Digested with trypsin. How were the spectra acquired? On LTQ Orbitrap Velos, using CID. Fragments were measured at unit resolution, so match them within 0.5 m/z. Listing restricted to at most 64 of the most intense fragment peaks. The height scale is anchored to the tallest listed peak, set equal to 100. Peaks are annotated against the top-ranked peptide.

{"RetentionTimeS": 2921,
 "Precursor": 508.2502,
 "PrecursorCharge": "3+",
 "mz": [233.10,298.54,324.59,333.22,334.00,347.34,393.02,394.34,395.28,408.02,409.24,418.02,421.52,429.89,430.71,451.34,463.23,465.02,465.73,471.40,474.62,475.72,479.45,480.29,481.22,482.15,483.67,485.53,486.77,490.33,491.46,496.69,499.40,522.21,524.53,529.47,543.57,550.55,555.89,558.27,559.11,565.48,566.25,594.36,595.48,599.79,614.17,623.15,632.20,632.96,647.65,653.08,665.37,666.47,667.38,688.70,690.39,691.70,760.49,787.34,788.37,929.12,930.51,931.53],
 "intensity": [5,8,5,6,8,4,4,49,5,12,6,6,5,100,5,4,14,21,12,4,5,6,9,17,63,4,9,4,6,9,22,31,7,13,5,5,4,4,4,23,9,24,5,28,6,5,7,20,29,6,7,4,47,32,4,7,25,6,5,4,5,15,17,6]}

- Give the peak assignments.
  333.22 y6++
394.34 b6++ or y3
429.89 b7++
463.23 y4-H2O
481.22 y4
482.15 y4 13C
522.21 b9++
558.27 b4-H2O or y10-H2O++
565.48 b10++
594.36 y5
595.48 y5 13C
632.20 y11++
665.37 y6
690.39 b5
787.34 b6
930.51 y9-NH3
931.53 y9-NH3 13C

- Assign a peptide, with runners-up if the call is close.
  FLEWNPAALSSC[+57.0215]K (prob. 0.99)